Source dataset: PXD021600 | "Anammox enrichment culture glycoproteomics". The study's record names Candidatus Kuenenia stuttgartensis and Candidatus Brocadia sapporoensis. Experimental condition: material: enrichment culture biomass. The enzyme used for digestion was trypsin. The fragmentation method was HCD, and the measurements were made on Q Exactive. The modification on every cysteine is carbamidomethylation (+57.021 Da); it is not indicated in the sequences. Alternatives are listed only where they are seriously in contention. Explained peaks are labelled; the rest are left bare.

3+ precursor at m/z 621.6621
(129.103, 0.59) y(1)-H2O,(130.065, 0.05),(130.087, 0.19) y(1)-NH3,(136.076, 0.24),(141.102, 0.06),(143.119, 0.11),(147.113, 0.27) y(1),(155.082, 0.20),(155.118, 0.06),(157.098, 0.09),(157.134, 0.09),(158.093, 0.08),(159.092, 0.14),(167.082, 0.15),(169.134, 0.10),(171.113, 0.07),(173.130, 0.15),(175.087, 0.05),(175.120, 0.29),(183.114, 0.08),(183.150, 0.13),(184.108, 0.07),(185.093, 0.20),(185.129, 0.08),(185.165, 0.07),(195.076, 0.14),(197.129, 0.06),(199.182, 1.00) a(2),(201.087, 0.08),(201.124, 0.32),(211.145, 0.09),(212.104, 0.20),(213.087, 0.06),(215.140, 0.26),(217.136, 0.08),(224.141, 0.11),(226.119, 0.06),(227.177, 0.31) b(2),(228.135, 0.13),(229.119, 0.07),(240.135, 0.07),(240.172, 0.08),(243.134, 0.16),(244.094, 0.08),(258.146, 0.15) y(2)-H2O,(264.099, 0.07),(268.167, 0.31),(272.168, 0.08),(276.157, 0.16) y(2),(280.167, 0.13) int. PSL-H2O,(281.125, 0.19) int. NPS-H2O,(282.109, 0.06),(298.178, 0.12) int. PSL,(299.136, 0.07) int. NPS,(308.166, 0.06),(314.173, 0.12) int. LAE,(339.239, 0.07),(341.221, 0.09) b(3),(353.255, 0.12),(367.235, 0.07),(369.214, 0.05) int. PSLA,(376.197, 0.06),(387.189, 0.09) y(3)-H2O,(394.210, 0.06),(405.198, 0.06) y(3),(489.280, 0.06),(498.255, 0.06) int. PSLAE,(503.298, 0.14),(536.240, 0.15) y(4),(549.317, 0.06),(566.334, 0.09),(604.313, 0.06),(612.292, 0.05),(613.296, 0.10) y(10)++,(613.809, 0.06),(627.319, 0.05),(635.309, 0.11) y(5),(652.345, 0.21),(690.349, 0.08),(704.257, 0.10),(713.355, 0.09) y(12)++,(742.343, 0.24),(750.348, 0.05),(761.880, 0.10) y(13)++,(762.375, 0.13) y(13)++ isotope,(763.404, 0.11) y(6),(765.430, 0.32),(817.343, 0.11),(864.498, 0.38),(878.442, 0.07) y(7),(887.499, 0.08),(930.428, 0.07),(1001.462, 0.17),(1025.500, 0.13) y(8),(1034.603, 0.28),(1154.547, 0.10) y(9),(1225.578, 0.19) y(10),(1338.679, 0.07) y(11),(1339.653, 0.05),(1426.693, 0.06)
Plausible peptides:
1) IINPSLAEFDKVMEEK, probability 99%
Calculated monoisotopic mass: 1861.9496 Da
Share of listed intensity explained: 37%
Backbone bonds with an ion: 14 of 15
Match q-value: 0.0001
Protein match: Threonine synthase (thrC, Q1PUL7)
Taxon: Kuenenia stuttgartiensis
Measured neutral mass: 1861.964 Da